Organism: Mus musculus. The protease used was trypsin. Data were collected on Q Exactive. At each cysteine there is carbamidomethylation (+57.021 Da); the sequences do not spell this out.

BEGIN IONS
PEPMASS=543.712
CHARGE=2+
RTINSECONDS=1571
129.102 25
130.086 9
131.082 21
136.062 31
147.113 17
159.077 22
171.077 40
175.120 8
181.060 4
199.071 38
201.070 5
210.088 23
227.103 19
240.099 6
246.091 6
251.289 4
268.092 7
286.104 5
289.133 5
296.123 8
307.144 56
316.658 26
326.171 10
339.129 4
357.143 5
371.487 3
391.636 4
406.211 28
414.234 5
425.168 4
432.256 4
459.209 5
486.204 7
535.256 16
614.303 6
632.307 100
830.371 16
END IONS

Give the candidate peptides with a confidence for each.
ASS[+79.9663]EPEVCK 98%

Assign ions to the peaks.
129.102 [y1-H2O+], 130.086 [y1-NH3+], 131.082 [a2+], 147.113 [y1+], 159.077 [b2+], 227.103 [int. EP], 289.133 [y2-H2O+], 307.144 [y2+], 316.658 [y5++], 326.171 [int. PEV], 357.143 [b4-H3PO4+], 406.211 [y3+], 459.209 [y8-H3PO4++], 486.204 [int. PEVC], 535.256 [y4+], 614.303 [y5-H2O+], 632.307 [y5+], 830.371 [y7-H3PO4+]

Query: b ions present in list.
b2.

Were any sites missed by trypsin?
There are none.

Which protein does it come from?
PML-RARA-regulated adapter molecule 1 (Pram1, Q6BCL1), residues 330 to 338.